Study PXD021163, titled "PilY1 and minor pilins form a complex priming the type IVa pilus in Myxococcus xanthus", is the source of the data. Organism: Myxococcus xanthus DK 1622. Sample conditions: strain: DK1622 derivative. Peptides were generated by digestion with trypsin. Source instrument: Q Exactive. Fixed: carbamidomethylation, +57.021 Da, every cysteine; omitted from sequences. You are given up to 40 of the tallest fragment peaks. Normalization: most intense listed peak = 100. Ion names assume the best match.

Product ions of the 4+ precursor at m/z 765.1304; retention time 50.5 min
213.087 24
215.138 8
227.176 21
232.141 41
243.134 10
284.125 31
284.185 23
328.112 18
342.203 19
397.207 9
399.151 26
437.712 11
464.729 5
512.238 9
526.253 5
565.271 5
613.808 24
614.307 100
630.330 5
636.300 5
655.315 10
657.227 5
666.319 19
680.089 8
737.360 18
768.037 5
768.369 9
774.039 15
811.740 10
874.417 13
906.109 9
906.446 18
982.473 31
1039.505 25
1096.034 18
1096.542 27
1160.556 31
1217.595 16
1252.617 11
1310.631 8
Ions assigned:
y2+ +GR 232.141
y5+ +AFD 565.271
y6+ +T 666.319
y7+ +A 737.360
y8+ +H 874.417
y8++ 437.712
y11++ +AYY 636.300
y17++ 982.473
y17+++ 655.315
y18++ +N 1039.505
y19++ +L 1096.034
y20++ +E 1160.556
y20+++ 774.039
y21+++ +I 811.740
y22++ +A 1252.617
y24+++ +PD 906.109
b2+ +LL 227.176
b3+ +D 342.203
int DP 213.087
int IE-CO 215.138
int IE 243.134
int PDA 284.125
int DPD 328.112
int PDAI 397.207
int DPDA 399.151
int PDAIE 526.253
y24+++ 13C 906.446
y19++ 13C 1096.542
Hits:
1) LLDPDAIELNPNLRPDAYYHATAFDGR | very strong
Elemental formula: C137H205N37O43
Calculated mass: 3056.4992 Da
Bonds covered: 14 of 26
Order taken from the database: P4-D5, P11-D16, A17-Y19, A23-D25, G26-R27